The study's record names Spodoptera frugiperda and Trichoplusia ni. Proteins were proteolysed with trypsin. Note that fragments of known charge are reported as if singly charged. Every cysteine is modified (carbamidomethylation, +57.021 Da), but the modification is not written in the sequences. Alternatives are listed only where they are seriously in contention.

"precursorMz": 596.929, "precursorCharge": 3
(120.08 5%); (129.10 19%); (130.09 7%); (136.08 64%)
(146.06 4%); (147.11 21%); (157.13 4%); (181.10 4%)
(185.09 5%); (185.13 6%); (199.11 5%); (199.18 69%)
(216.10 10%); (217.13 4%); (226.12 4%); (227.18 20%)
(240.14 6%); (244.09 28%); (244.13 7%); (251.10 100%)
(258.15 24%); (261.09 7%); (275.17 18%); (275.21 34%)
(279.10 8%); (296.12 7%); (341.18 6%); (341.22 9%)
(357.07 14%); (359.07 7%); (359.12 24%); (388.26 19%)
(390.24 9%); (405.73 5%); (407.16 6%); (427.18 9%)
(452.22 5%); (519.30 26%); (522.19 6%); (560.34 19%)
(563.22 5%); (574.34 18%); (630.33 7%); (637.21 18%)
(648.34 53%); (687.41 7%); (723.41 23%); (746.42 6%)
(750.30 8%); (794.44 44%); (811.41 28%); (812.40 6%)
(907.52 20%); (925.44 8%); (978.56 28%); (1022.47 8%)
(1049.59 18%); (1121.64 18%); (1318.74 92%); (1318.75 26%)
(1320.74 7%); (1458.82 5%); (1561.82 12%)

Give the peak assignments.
{"129.10": "y1-18", "130.09": "y1-17", "136.08": "imm Y", "147.11": "y1", "251.10": "a2", "258.15": "y2-17", "261.09": "b2-18", "275.17": "y2", "279.10": "b2", "359.12": "int QDD", "388.26": "y3", "407.16": "b3", "519.30": "y4", "522.19": "b4", "630.33": "y5-18", "637.21": "b5", "648.34": "y5", "750.30": "b6", "811.41": "y6", "925.44": "y7", "1022.47": "y8-17"}

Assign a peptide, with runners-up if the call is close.
DYQDDINNYEMLQK
ID confidence: 99%

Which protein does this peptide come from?
RNA-binding protein 25 (LOC113506776, A0A7E5WX46, Trichoplusia ni), residues 196 to 209.

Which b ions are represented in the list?
b2, b3, b4, b5 and b6.